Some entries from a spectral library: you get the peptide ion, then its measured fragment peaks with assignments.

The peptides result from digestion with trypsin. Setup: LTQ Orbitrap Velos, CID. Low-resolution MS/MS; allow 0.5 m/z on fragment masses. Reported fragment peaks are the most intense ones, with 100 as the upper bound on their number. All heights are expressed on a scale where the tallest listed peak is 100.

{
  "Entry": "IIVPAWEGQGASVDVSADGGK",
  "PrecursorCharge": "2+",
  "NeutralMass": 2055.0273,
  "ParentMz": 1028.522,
  "x": [484.30, 534.26, 633.48, 669.37, 680.45, 710.55, 748.40, 781.82, 809.44, 847.49, 857.20, 858.07, 866.18, 866.91, 915.72, 916.59, 934.54, 935.51, 994.60, 995.63, 1005.63, 1062.60, 1063.55, 1098.71, 1122.69, 1123.70, 1197.65, 1247.64, 1248.71, 1290.70, 1308.77, 1376.72, 1377.65, 1522.85, 1523.99, 1562.78, 1563.76, 1730.89, 1731.98],
  "ab": [1, 3, 2, 1, 2, 1, 5, 1, 2, 1, 5, 1, 100, 6, 22, 3, 6, 2, 3, 1, 1, 5, 3, 1, 3, 1, 1, 7, 3, 1, 1, 5, 2, 2, 1, 3, 1, 6, 5],
  "ion": ["", "y6+", "y7+", "", "b6+", "", "y8+", "", "b7+", "y9+", "y18-H2O++", "", "y18++", "", "y19++", "", "y10+", "y10+ 13C", "b9+", "b9+ 13C", "", "y12+", "y12+ 13C", "", "b11+", "b11+ 13C", "", "y14+", "y14+ 13C", "", "b13+", "y15+", "y15+ 13C", "b15+", "b15+ 13C", "y16+", "y16+ 13C", "y18+", "y18+ 13C"]
}
Estimated confidence: 99%

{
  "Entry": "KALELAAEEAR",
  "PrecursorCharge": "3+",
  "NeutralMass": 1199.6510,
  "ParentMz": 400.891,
  "x": [129.06, 173.13, 175.10, 185.13, 199.10, 201.05, 213.15, 227.13, 233.14, 236.80, 237.69, 243.56, 246.16, 252.69, 261.11, 278.23, 279.15, 288.15, 299.47, 304.85, 312.24, 313.67, 314.84, 321.79, 323.70, 326.83, 330.25, 338.29, 340.36, 341.28, 344.70, 345.65, 346.47, 349.25, 354.39, 355.32, 357.19, 358.60, 359.33, 363.44, 364.26, 366.35, 368.56, 373.69, 375.18, 376.29, 377.32, 379.93, 380.97, 382.17, 383.22, 385.53, 386.27, 388.55, 391.50, 392.21, 394.30, 413.81, 442.28, 444.93, 466.31, 472.28, 473.27, 474.37, 478.35, 481.37, 486.26, 491.58, 492.60, 500.52, 504.25, 505.29, 513.56, 527.01, 539.25, 540.31, 541.39, 543.41, 544.54, 549.62, 550.47, 555.34, 556.25, 557.33, 565.00, 574.34, 575.29, 576.26, 588.35, 589.40, 601.42, 608.49, 615.45, 626.40, 627.40, 646.34, 654.48, 697.41, 698.43, 726.52],
  "ab": [6, 5, 12, 7, 7, 12, 5, 5, 9, 22, 5, 7, 17, 12, 12, 5, 12, 90, 5, 5, 5, 92, 8, 4, 35, 5, 5, 5, 5, 9, 8, 4, 6, 83, 14, 9, 5, 8, 6, 23, 11, 6, 5, 7, 62, 6, 5, 37, 6, 6, 16, 26, 11, 10, 28, 17, 17, 27, 14, 6, 12, 26, 21, 11, 28, 9, 8, 5, 14, 9, 93, 8, 8, 21, 32, 10, 5, 13, 5, 5, 7, 71, 8, 7, 5, 26, 89, 8, 10, 8, 8, 5, 13, 100, 19, 8, 6, 24, 6, 6],
  "ion": ["", "", "y1+", "", "", "", "", "", "", "", "", "", "y2+", "", "", "b5++", "", "y5++", "", "", "", "b6++", "", "", "y6++", "", "", "", "", "", "", "", "", "b7++", "", "", "y3-H2O+", "", "", "", "", "", "", "", "y3+", "y3+ 13C", "", "y7++", "", "", "", "", "", "", "", "", "", "b8++", "b4+", "", "", "", "", "", "b9++", "", "y4-H2O+", "", "", "", "y4+", "y4+ 13C", "", "", "", "", "", "", "", "", "", "b5+", "b5+ 13C", "", "", "", "y5+", "y5+ 13C", "", "", "", "", "", "b6+", "b6+ 13C", "y6+", "", "b7+", "b7+ 13C", ""]
}
Estimated confidence: 99%

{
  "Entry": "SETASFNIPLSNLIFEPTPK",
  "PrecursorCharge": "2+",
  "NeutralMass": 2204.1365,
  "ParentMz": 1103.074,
  "x": [424.27, 442.42, 571.37, 605.16, 634.41, 686.31, 701.37, 702.43, 718.35, 719.43, 720.41, 737.40, 743.37, 744.36, 796.54, 797.48, 803.50, 814.35, 815.49, 831.68, 832.47, 833.38, 834.34, 850.37, 851.42, 892.35, 914.73, 930.73, 938.85, 939.58, 943.60, 944.61, 969.76, 992.38, 994.98, 995.69, 996.71, 1007.54, 1010.58, 1012.41, 1039.75, 1051.33, 1058.59, 1059.71, 1060.65, 1061.94, 1063.06, 1067.55, 1072.70, 1073.72, 1077.25, 1080.84, 1081.85, 1082.91, 1084.78, 1085.66, 1086.29, 1129.67, 1130.56, 1145.78, 1146.74, 1175.46, 1196.72, 1209.81, 1238.34, 1258.01, 1258.91, 1260.54, 1261.16, 1291.02, 1313.08, 1318.72, 1332.37, 1337.79, 1338.80, 1341.35, 1352.90, 1355.80, 1356.77, 1358.01, 1360.67, 1378.67, 1386.88, 1401.60, 1407.76, 1446.49, 1452.81, 1468.90, 1469.93, 1487.89, 1530.90, 1583.00, 1584.10, 1617.85, 1634.75, 1729.94, 1746.04, 1763.86, 1774.82, 1817.98],
  "ab": [1, 1, 3, 1, 1, 1, 2, 2, 6, 3, 1, 1, 2, 1, 2, 3, 1, 6, 4, 4, 13, 6, 1, 17, 2, 2, 1, 3, 8, 7, 2, 1, 2, 2, 2, 2, 4, 1, 2, 2, 1, 1, 4, 4, 2, 3, 2, 2, 3, 1, 1, 3, 2, 2, 5, 5, 1, 2, 1, 3, 2, 2, 1, 3, 1, 2, 2, 2, 2, 2, 2, 2, 1, 3, 2, 1, 1, 100, 47, 3, 2, 2, 3, 1, 2, 2, 1, 8, 6, 2, 2, 6, 5, 2, 2, 2, 2, 3, 1, 1],
  "ion": ["", "", "y5+", "", "", "", "", "", "y6+", "", "", "", "", "", "", "", "", "", "", "", "b8-H2O+", "", "", "b8+", "b8+ 13C", "", "", "", "", "", "", "", "", "", "y18++", "", "", "", "", "", "", "", "y9+", "", "", "", "", "", "", "", "", "", "", "", "", "", "", "", "", "y10+", "y10+ 13C", "", "", "", "", "", "", "", "", "", "", "", "", "y12-H2O+", "", "", "", "y12+", "y12+ 13C", "", "", "", "", "", "", "", "", "y13+", "y13+ 13C", "b14+", "", "y14+", "y14+ 13C", "", "", "", "", "b16+", "", ""]
}
Estimated confidence: 99%